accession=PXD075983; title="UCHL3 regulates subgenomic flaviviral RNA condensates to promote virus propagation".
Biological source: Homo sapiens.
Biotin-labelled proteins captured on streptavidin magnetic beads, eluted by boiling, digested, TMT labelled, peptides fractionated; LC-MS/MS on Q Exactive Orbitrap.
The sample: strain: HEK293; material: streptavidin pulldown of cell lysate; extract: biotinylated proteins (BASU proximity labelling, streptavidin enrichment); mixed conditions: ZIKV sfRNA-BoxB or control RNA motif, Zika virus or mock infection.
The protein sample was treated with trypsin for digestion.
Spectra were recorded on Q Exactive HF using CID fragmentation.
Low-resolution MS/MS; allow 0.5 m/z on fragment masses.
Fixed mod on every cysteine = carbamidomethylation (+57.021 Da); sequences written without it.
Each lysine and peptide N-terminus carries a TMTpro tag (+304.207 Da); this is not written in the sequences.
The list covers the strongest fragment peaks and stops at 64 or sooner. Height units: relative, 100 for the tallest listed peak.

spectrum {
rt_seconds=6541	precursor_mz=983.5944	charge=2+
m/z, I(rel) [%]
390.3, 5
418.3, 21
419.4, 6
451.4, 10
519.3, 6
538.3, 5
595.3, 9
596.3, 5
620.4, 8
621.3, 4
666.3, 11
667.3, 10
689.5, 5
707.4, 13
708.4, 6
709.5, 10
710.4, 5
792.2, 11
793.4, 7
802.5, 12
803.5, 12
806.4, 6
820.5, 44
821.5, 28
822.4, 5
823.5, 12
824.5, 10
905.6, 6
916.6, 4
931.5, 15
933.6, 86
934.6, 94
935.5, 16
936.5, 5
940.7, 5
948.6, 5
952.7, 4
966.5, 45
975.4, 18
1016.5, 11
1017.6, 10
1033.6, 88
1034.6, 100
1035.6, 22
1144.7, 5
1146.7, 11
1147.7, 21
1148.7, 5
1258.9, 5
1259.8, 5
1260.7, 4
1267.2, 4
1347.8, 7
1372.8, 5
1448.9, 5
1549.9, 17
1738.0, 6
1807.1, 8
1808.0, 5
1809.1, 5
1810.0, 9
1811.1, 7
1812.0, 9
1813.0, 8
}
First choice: ITTSLLPINNGSK [99%]
Monoisotopic mass: 1965.1756 Da | Matched intensity: 46% | Bonds covered: 11 of 12 | Protein: Sorting nexin-1 (SNX1, Q13596) | Protein positions: 61-73 | Observed mass: 1965.174 Da
Peak labels: a1 390.3; b1 418.3; b1 13C 419.4; y1 451.4; b2 519.3; y2 538.3; y3 595.3; b3 620.4; b3 13C 621.3; b4-H2O 689.5; b4 707.4; b4 13C 708.4; y4 709.5; y4 13C 710.4; b5-H2O 802.5; y5-NH3 806.4; b5 820.5; b5 13C 821.5; y5 823.5; a6 905.6; b6-NH3 916.6; b6 933.6; parent-NH3^2+ 975.4; y7-NH3 1016.5; y7 1033.6; y8 1146.7; y9 1259.8; y9 13C 1260.7